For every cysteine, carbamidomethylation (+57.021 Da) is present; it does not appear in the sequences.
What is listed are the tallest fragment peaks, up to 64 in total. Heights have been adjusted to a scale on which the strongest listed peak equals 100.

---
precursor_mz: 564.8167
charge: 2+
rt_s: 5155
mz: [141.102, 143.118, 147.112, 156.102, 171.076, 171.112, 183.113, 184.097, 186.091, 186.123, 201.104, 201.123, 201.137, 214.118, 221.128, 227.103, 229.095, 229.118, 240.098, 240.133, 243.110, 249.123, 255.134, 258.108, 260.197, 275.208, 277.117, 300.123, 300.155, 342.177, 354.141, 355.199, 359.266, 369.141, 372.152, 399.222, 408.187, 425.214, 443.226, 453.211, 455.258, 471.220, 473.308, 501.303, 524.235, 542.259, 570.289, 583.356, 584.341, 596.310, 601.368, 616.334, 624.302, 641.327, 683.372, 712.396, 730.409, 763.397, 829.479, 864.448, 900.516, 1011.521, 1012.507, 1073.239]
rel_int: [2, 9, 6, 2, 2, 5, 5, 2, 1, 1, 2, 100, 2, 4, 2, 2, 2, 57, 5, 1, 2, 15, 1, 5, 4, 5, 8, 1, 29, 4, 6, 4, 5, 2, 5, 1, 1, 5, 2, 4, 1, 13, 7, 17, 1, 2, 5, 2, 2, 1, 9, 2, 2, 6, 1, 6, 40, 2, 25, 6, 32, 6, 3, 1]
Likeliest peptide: DLAVEQNVIK
Conf.: near certain, 99%
Chemical formula: C49H85N13O17
Calculated mass: 1127.6186 Da
Matched intensity: 74%
Species: Bdellovibrio bacteriovorus
Order not shown by the fragments: D1-L2
Interpreted peaks:
  143.118 int(AV-CO)
  147.112 y1
  171.112 int(AV)
  186.123 int(NV-CO)
  201.123 a2
  214.118 int(NV)
  229.118 b2
  240.098 int(EQ-H2O)
  243.110 int(QN)
  258.108 int(EQ)
  260.197 y2
  300.155 b3
  342.177 int(QNV)
  354.141 int(EQN-H2O)
  359.266 y3
  372.152 int(EQN)
  399.222 b4
  455.258 int(QNVI)
  471.220 int(VEQN)
  473.308 y4
  584.341 y5-NH3
  601.368 y5
  712.396 y6-H2O
  730.409 y6
  829.479 y7
  900.516 y8

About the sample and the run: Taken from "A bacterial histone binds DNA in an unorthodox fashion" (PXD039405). Sample conditions: organism: Bdellovibrio bacteriovorus; material: cells; extract: whole cell extract; method: Q Exactive, HCD, 120 min gradient. The protease here was trypsin. Fragmentation was carried out by HCD.